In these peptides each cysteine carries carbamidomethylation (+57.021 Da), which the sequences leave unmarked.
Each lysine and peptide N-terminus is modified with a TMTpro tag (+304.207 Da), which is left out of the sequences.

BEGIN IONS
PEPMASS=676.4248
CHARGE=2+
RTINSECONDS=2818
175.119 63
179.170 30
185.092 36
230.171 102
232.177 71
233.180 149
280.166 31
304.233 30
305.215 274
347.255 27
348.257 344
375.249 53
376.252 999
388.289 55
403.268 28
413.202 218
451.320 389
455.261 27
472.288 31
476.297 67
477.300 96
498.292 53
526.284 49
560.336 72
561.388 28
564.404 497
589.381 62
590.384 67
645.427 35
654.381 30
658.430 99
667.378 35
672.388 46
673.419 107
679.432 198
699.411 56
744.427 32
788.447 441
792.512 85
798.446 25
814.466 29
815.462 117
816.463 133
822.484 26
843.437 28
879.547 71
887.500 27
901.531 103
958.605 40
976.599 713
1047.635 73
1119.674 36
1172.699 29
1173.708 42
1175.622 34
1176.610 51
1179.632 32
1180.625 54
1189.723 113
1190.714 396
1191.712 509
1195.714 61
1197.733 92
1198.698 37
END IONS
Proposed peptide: APSLDIK, almost certain, 99%
PTMs: only the fixed ones
Formula: C49[13C]14H108N10[15N]4O17
Bonds covered: 6 of 6
Measured neutral mass: 1350.835 Da
Order not shown by the fragments: none
Marked peaks:
185.092 int(PS)
305.215 intact tag
348.257 a1
376.252 b1
413.202 int(PSLD)
451.320 y1
526.284 int(PSLDI)
560.336 b3
564.404 y2
645.427 a4
673.419 b4
679.432 y3
788.447 b5
792.512 y4
879.547 y5
901.531 b6
976.599 y6

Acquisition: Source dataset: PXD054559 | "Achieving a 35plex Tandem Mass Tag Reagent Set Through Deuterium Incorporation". The biological material was derived from Homo sapiens. The sample: material: cells. Cleaved with trypsin. Fragmentation mode: HCD.